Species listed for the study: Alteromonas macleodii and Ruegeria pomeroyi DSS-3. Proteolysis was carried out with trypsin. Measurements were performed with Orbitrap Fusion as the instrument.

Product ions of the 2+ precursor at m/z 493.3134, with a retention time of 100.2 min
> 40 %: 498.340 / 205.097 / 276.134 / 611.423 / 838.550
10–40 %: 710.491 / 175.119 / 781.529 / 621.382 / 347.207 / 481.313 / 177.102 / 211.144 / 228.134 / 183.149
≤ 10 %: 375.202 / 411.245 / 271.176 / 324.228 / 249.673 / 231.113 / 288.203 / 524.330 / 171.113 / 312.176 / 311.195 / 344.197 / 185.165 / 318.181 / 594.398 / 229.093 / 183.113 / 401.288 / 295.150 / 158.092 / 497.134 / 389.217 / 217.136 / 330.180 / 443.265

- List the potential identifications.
  FGAVIPLIR, probability 99%

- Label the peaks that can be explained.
  y1-17 (158.092) | internal-AV (171.113) | y1 (175.119) | a2 (177.102) | internal-IP-28 (183.149) | b2 (205.097) | internal-IP (211.144) | internal-GAV (228.134) | y4(2+) (249.673) | y2-17 (271.176) | b3 (276.134) | y2 (288.203) | internal-IPL (324.228) | a4 (347.207) | b4 (375.202) | y3 (401.288) | y4-17 (481.313) | y4 (498.340) | y5-17 (594.398) | y5 (611.423) | y6 (710.491) | y7 (781.529) | y8 (838.550)

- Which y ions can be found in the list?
  y1, y2, y3, y4, y5, y6, y7 and y8.

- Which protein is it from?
  Rubrerythrin diiron-binding domain-containing protein (SPO3842, Q5LLS9, Ruegeria pomeroyi), residues 73 to 81.